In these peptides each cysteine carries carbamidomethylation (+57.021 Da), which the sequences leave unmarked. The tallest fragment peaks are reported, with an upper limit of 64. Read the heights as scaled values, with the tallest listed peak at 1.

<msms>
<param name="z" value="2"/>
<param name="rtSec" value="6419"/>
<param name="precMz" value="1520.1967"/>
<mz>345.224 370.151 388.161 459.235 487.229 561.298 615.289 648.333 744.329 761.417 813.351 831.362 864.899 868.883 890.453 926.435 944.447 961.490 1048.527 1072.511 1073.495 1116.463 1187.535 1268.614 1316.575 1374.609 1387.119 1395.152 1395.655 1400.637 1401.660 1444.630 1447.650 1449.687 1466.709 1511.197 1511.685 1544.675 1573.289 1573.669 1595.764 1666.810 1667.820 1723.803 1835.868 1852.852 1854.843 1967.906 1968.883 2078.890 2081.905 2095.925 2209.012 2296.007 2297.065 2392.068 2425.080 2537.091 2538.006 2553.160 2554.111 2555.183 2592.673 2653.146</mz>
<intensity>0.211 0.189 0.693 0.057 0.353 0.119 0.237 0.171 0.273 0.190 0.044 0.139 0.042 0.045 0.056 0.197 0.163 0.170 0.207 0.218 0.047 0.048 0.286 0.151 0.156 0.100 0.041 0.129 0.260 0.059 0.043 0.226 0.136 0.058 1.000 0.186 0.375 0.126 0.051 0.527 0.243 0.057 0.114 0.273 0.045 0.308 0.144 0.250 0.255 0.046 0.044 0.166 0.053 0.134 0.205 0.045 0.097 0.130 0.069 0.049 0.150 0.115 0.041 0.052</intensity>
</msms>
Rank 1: SYHVQESLQDEGAEPTGYSAELSSEGIR
Confidence: very high, 99%
Formula: C128H195N35O51 | Theoretical neutral mass: 3038.3741 Da | Mass error: +1.6 ppm | Share of listed intensity explained: 80% | Bonds covered: 21 of 27 | Protein: Ezrin (EZR, P15311) | Position in protein: 482-509 | Precursor neutral mass: 3038.379 Da | Residues the ladder does not order: S1-Y2, P15-T16, G17-Y18, S24-E25, G26-R28
Peaks accounted for:
345.224  y3
370.151  b3-H2O
388.161  b3
459.235  a4
487.229  b4
561.298  y5
615.289  b5
648.333  y6
744.329  b6
761.417  y7
813.351  b7-H2O
831.362  b7
890.453  y8
926.435  b8-H2O
944.447  b8
961.490  y9
1048.527  y10
1072.511  b9
1187.535  b10
1268.614  y12
1316.575  b11
1395.152  y26^2
1395.655  y26^2+i
1444.630  b13
1449.687  y14-NH3
1466.709  y14
1511.197  prec-H2O^2
1511.685  prec-NH3^2
1573.669  b14
1595.764  y15
1666.810  y16
1667.820  y16+i
1723.803  y17
1852.852  y18
1967.906  y19
2078.890  b19
2095.925  y20
2209.012  y21
2392.068  b22
2425.080  y23
2553.160  y24

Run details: The sample analysed here came from Homo sapiens. Sample conditions: material: peripheral blood mononuclear cell nuclear extract; treatment: none (nuclear proteome); extract: nuclear extract, FASP digest; method: label-free, SAX fractionation; fraction: SAX pH 3. Fragmentation was carried out by HCD.